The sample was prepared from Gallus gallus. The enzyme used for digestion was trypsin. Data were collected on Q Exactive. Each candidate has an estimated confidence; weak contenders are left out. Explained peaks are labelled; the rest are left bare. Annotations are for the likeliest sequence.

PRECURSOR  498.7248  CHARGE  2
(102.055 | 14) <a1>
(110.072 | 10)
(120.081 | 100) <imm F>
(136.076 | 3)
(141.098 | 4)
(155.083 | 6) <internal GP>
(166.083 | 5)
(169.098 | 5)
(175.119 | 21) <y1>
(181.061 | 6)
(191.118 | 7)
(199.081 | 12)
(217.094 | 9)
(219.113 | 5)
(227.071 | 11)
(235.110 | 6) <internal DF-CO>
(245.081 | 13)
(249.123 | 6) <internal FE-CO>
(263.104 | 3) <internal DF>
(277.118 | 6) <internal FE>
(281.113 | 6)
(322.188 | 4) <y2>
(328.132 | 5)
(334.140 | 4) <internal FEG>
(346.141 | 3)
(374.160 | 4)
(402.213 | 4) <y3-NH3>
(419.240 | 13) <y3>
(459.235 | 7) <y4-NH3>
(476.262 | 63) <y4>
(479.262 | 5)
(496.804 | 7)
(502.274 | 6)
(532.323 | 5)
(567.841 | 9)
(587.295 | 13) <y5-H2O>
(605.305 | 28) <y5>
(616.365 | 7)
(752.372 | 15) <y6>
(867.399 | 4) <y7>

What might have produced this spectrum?
1. EDFEGPFR (99%)

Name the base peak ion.
The m/z 120.081 peak is imm F, meaning the immonium ion of phenylalanine.